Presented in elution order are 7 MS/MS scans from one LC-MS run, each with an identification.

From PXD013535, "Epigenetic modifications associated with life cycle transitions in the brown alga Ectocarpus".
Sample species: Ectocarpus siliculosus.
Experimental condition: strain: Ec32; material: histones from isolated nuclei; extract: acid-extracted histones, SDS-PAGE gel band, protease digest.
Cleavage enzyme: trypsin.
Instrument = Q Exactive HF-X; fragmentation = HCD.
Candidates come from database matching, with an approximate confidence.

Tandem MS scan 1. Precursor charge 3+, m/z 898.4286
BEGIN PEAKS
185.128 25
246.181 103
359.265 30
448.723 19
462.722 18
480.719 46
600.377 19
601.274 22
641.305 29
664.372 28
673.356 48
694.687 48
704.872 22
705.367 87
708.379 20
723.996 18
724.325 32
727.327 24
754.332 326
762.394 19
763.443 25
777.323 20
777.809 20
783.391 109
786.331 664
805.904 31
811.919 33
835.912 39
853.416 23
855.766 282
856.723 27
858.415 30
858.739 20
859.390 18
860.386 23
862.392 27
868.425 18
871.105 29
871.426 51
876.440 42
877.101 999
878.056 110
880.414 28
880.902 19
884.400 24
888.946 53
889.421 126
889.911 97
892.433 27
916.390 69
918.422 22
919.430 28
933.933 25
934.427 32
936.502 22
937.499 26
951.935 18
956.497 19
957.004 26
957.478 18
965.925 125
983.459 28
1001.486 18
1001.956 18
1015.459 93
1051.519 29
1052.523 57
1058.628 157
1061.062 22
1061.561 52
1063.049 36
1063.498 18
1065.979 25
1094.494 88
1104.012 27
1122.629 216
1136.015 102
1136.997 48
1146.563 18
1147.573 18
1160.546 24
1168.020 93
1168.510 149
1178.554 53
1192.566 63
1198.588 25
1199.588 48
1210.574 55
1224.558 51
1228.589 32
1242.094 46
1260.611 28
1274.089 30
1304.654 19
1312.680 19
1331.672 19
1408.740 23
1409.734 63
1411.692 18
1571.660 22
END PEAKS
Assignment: GYFEDRRPSSNM[+15.9949]DPYVVTGM[+15.9949]IVK (prob. 90%)
Marked peaks:
y2 246.181
y3 359.265
b7²⁺ 462.722
y6-CH4SO 600.377
y6 664.372
y7 763.443
b13-H2O²⁺ 777.323
b13-NH3²⁺ 777.809
b13²⁺ 786.331
parent-CH4SO³⁺ 877.101
parent-H2O³⁺ 892.433
b15²⁺ 916.390
b16²⁺ 965.925
b17²⁺ 1015.459
y10-CH4SO 1058.628
b18²⁺ 1065.979
b19²⁺ 1094.494
y10 1122.629
b20²⁺ 1168.020
b21²⁺ 1224.558
y21-NH3²⁺ 1228.589
b22²⁺ 1274.089
b13 1571.660

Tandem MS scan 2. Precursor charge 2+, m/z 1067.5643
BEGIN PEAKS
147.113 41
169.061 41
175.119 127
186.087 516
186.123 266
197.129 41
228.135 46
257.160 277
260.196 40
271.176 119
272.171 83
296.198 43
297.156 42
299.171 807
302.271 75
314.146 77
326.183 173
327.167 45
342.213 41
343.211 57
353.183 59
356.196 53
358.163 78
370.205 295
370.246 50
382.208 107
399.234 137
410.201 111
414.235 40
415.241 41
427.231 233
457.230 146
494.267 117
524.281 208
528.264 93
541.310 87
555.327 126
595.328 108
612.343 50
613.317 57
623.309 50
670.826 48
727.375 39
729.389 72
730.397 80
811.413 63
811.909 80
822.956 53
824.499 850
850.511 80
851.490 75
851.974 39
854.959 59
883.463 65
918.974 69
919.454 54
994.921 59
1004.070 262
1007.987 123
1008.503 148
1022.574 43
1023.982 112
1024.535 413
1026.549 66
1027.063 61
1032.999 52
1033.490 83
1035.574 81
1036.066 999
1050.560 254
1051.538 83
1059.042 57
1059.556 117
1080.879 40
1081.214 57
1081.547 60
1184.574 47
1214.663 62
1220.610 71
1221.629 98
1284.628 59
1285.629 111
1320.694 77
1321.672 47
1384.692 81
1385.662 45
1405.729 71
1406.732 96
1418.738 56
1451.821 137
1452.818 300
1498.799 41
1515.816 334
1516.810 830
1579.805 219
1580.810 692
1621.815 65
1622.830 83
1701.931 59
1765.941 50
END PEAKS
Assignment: ANIAGKPVVTATQM[+15.9949]LESM[+15.9949]IK (prob. 99%)
Marked peaks:
y1 147.113
b2-NH3 169.061
b2 186.087
internal AGK 257.160
y2 260.196
a3 271.176
internal PVV 296.198
b3 299.171
a4 342.213
b4-NH3 353.183
b4 370.205
internal IAGK 370.246
a5 399.234
b5-NH3 410.201
b5 427.231
y4 494.267
b6 555.327
y5 623.309
b9 850.511
parent-NH3²⁺ 1059.042
y11 1284.628
y14-CH4SO 1515.816
y14 1579.805
b16-H2O 1622.830

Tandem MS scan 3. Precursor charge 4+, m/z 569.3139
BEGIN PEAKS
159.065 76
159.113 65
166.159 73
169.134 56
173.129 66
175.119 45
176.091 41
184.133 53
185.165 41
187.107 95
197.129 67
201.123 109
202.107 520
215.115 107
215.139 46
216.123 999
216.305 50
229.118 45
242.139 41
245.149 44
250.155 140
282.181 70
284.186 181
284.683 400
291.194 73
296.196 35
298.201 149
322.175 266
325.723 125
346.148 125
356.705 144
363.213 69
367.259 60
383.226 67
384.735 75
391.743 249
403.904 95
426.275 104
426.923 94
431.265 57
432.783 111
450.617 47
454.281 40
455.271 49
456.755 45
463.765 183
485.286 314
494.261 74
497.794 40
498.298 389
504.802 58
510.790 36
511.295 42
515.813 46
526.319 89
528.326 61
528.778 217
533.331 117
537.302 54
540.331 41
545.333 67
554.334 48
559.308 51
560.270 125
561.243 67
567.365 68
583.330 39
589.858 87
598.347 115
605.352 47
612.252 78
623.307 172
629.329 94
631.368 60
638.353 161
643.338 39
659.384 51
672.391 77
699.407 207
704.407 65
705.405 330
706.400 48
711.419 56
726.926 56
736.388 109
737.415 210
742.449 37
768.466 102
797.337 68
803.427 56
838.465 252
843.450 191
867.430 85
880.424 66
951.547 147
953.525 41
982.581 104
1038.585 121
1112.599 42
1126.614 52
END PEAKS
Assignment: RANIAGKPVVTATQMLESM[+15.9949]IK (prob. 90%)
Marked peaks:
b9²⁺ 454.281
b4 455.271
y4 494.261
b11-H2O²⁺ 545.333
b11²⁺ 554.334
y5-CH4SO 559.308
b6 583.330
b12²⁺ 589.858
y5 623.307
b13-H2O²⁺ 631.368
b14²⁺ 704.407
b7 711.419
y6 736.388
y7-CH4SO 803.427
y7 867.430
Likely also present: VSLTVTAATFK/2 at m/z 569.33, with b2 187.107, y5 537.302, y6 638.353, b7 672.391, y7 737.415, y8 838.465, y9 951.547, y10 1038.585

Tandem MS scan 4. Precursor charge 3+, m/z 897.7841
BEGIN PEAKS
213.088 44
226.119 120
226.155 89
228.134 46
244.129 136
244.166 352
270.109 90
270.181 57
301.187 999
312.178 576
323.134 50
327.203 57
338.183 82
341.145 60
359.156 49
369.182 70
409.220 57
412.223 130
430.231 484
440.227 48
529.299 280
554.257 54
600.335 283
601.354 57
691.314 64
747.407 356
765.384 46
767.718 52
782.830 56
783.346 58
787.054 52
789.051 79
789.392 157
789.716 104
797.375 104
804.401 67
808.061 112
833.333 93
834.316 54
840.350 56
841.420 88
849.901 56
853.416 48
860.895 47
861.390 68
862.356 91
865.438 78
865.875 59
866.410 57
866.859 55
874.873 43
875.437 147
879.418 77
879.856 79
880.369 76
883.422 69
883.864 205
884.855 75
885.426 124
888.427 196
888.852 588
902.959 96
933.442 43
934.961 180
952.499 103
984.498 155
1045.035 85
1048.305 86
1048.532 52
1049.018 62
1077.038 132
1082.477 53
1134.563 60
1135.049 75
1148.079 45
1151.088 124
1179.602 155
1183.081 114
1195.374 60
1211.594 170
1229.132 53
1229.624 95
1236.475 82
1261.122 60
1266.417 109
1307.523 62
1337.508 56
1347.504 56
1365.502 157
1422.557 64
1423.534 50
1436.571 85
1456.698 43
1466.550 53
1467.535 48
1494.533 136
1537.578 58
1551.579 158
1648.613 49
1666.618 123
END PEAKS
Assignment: AVVGPDGQVVARPM[+15.9949]M[+15.9949]YLALTYDHR (prob. 99%)
Marked peaks:
b3 270.181
y2 312.178
b4 327.203
y5 691.314
y6 804.401
y21³⁺ 808.061
y13²⁺ 849.901
y7 875.437
y14²⁺ 885.426
y15-CH4SO²⁺ 902.959
y15²⁺ 934.961
y16-CH4SO²⁺ 952.499
y16²⁺ 984.498
y18-CH4SO²⁺ 1045.035
y17²⁺ 1048.532
y18²⁺ 1077.038
y19²⁺ 1134.563
y20²⁺ 1183.081
y21²⁺ 1211.594
y22²⁺ 1261.122

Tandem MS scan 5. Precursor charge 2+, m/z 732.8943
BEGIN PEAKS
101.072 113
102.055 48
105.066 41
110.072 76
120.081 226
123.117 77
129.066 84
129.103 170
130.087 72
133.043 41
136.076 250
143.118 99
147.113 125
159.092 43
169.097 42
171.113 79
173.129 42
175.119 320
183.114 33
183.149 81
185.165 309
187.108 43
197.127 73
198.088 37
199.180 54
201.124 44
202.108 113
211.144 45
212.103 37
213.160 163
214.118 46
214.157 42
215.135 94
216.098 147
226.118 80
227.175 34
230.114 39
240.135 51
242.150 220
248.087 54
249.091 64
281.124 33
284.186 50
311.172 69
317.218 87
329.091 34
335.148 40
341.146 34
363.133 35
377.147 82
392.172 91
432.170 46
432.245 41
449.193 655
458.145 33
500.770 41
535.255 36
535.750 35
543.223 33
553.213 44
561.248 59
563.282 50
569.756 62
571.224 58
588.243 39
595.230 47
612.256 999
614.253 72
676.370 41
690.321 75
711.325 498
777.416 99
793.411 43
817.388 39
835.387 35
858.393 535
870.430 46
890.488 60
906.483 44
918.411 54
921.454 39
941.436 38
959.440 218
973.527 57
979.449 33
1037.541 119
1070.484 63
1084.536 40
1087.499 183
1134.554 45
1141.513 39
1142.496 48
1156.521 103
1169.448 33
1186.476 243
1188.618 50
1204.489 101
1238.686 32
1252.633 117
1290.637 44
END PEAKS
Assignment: IVSQM[+15.9949]LTLMDGLK (prob. 90%)
Marked peaks:
imm. Q 101.072
y1-H2O 129.103
y1-NH3 130.087
y1 147.113
a2 185.165
b2 213.160
y3 317.218
y4 432.245
y5 563.282
y6 676.370
y7 777.416
y8 890.488
y9 1037.541
y11 1252.633

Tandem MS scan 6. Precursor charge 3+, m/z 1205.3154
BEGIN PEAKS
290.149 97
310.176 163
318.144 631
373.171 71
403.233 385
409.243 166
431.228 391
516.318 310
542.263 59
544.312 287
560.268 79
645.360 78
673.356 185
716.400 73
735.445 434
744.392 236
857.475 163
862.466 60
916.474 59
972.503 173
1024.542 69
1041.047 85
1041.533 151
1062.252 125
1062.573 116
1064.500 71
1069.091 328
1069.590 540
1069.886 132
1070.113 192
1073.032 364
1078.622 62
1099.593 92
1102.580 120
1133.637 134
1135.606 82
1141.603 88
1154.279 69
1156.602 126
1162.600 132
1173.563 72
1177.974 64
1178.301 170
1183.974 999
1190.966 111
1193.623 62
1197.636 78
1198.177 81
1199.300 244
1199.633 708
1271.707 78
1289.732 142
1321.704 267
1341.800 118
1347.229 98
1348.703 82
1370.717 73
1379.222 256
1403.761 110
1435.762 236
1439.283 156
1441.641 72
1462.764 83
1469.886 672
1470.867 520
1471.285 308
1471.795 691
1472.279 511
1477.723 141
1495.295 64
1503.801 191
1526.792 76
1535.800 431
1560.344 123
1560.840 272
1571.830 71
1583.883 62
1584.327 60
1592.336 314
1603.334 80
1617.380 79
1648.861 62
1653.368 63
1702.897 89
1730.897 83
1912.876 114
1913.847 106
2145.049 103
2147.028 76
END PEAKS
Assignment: GPYLLEALDTM[+15.9949]KEPTRPTDKPLRLPLQDVYK (prob. 98%)
Marked peaks:
a3 290.149
y2 310.176
b3 318.144
a4 403.233
y3 409.243
b4 431.228
a5 516.318
b5 544.312
a6 645.360
b6 673.356
a7 716.400
y12²⁺ 735.445
b7 744.392
b8 857.475
y7 862.466
b16²⁺ 916.474
b9 972.503
b19-NH3²⁺ 1064.500
y18²⁺ 1069.091
y18²⁺ 13C 1069.590
b19²⁺ 1073.032
y28³⁺ 1099.593
y19²⁺ 1133.637
parent-CH4SO³⁺ 1183.974
parent-H2O³⁺ 1199.300
parent-NH3³⁺ 1199.633
y22²⁺ 1321.704
y11 1341.800
y23-CH4SO²⁺ 1347.229
b12 1348.703
y23-NH3²⁺ 1370.717
y23²⁺ 1379.222
y24²⁺ 1435.762
y25-NH3²⁺ 1462.764
y12 1469.886
y25²⁺ 1471.285
y25²⁺ 13C 1471.795
b13 1477.723
y26-H2O²⁺ 1526.792
y26²⁺ 1535.800
y27²⁺ 1592.336
b28²⁺ 1603.334
b19 2145.049

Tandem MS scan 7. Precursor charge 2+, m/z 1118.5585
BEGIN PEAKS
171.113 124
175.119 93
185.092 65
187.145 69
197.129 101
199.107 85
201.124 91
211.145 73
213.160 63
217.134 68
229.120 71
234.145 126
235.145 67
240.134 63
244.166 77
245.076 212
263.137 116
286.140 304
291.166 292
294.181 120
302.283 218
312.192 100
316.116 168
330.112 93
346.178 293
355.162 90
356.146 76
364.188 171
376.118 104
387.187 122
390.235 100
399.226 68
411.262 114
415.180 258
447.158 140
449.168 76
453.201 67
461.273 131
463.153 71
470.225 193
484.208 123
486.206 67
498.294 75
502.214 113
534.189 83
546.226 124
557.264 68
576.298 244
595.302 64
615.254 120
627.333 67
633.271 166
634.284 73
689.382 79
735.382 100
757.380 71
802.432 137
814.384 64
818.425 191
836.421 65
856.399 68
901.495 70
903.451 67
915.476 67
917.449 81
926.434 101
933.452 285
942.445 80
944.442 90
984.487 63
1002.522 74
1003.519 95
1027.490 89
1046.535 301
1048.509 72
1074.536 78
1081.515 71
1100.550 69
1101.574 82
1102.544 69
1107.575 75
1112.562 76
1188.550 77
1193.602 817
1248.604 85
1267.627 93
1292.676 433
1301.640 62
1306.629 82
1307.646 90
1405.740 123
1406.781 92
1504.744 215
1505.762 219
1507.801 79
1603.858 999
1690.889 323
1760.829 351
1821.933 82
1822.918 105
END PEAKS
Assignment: VADEMSPTLVFIDEIDAVGSK (prob. 99%)
Marked peaks:
b2 171.113
internal SP 185.092
internal PT 199.107
internal ID-CO 201.124
internal LV 213.160
internal ID 229.120
y2 234.145
internal DE 245.076
b3 286.140
y3 291.166
internal PTL-H2O 294.181
internal PTL 312.192
internal ADE 316.116
internal DEM 376.118
a4 387.187
y4 390.235
internal SPTL 399.226
internal PTLV 411.262
b4 415.180
internal ADEM 447.158
y5 461.273
internal DEMS 463.153
b5 546.226
y6 576.298
y7 689.382
y15²⁺ 802.432
y8 818.425
b9-H2O 926.434
y9 933.452
b9 944.442
y10 1046.535
y11 1193.602
y12 1292.676
y15 1603.858
y16 1690.889
y17 1821.933